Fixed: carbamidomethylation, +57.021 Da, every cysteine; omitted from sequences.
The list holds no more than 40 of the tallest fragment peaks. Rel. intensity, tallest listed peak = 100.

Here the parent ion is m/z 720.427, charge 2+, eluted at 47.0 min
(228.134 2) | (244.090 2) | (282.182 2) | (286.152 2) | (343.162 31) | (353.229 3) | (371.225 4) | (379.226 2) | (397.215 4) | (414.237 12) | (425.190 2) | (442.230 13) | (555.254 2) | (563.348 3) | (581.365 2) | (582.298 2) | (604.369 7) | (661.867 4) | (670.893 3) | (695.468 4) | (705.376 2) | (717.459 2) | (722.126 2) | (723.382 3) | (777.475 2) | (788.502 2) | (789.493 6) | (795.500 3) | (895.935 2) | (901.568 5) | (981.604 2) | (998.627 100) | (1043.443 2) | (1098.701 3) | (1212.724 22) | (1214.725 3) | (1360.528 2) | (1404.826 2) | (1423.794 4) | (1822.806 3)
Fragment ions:
- y(6), 604.369
- y(7) +I, 717.459
- y(9) +IA, 901.568
- y(10) +P, 998.627
- y(12) +DV, 1212.724
- y(13)++ +Q, 670.893
- b(2) +VQ, 228.134
- b(3) +D, 343.162
- b(4) +V, 442.230
- y(10)-NH3, 981.604
- a(4), 414.237
- internal PIA, 282.182
- internal PIAISV, 581.365
Potential peptides:
- VQDVPIAISVITGK [0.99]
Modified residues: none; Calculated mass: 1438.8395 Da; Bonds covered: 7 of 13; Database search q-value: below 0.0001

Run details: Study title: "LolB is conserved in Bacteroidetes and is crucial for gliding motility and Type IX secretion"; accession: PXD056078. Species sampled: Flavobacterium johnsoniae. Protease for the digest: trypsin. Acquisition instrument: timsTOF Pro.